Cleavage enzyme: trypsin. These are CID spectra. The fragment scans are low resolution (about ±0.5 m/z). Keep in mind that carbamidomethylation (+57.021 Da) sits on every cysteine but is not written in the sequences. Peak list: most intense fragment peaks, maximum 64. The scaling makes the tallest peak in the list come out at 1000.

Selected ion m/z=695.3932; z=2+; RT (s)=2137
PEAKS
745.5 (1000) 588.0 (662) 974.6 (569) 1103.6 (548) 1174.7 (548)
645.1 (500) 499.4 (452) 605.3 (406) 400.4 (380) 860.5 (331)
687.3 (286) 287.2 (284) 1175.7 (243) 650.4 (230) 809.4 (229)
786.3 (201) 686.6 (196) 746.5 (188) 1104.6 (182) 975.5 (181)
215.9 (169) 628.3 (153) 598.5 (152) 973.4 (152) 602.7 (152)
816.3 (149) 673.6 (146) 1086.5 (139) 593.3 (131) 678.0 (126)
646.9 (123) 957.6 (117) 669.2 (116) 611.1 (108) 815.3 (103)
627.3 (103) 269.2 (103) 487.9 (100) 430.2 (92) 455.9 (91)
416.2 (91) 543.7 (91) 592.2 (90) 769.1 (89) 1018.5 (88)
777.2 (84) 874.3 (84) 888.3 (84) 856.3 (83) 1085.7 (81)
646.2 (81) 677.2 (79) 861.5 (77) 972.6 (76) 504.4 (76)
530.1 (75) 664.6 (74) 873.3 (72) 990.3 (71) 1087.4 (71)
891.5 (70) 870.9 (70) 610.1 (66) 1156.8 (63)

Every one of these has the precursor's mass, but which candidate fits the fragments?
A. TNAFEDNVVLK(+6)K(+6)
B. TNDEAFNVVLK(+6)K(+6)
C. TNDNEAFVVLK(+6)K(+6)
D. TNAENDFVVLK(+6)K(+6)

TNAENDFVVLK(+6)K(+6) (D).

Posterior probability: 99%
Fragment annotation: 269.2 y2-18; 287.2 y2; 400.4 y3; 416.2 b4; 487.9 y8(2+); 499.4 y4; 530.1 b5; 588.0 y10(2+); 598.5 y5; 628.3 b6-17; 645.1 y11(2+) or b6; 686.6 prec-18(2+); 745.5 y6; 746.5 y6 isotope; 860.5 y7; 861.5 y7 isotope; 873.3 b8-18; 874.3 b8-17; 891.5 b8; 957.6 y8-17; 972.6 b9-18; 973.4 b9-17; 974.6 y8; 975.5 y8 isotope; 990.3 b9; 1086.5 b10-17; 1087.4 b10-17 isotope; 1103.6 y9; 1104.6 y9 isotope; 1156.8 y10-18; 1174.7 y10; 1175.7 y10 isotope